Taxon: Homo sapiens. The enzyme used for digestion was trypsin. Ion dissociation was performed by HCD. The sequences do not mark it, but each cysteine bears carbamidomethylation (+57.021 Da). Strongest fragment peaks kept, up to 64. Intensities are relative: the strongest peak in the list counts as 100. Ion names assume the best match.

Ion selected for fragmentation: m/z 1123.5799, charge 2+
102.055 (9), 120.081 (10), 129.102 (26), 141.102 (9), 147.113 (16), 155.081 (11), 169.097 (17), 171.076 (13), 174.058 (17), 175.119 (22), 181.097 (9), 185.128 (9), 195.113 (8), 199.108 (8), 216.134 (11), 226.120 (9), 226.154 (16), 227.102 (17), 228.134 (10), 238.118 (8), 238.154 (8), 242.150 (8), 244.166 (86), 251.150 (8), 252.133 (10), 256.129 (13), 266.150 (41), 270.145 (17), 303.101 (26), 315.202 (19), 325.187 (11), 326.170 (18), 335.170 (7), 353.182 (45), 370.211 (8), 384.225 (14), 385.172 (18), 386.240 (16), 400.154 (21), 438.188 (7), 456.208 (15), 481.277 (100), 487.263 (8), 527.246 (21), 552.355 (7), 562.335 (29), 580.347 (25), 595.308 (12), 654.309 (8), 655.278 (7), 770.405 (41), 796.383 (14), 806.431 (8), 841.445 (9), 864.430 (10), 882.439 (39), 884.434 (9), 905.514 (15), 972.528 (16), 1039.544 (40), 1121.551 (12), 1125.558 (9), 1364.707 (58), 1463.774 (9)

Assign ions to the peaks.
147.113: y1
244.166: y2
315.202: y3
386.240: y4
770.405: y8
841.445: y9
1039.544: y11
1364.707: y14
1463.774: y15
972.528: y20 2+
174.058: b1
303.101: b2
400.154: b3
655.278: b6
882.439: b8
129.102: y1-H2O
226.154: y2-H2O
864.430: b8-H2O
238.118: int PAS-H2O
252.133: int PTA-H2O
256.129: int PAS
266.150: int PPA
270.145: int PTA
326.170: int VPE
353.182: int PPAS
384.225: int PASK
385.172: int PATD
456.208: int PATDA
481.277: int PPASK
527.246: int PATDAA
580.347: int PPASKV
595.308: int PEVPTA
102.055: imm E

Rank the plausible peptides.
(+42.01)-MEPPASKVPEVPTAPATDAAPK
Estimated confidence: confident, 99%
Other possibilities: none in contention

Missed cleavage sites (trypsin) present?
1, C-terminal to K7.

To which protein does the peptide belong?
Septin-9 (SEPTIN9, Q9UHD8), residues 165 to 186.

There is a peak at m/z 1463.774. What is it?
m/z 1463.774 is identified as y15, representing the last 15 residues (VPEVPTAPATDAAPK), charge 1+.

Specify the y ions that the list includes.
y1, y2, y3, y4, y8, y9, y11, y14, y15 and y20.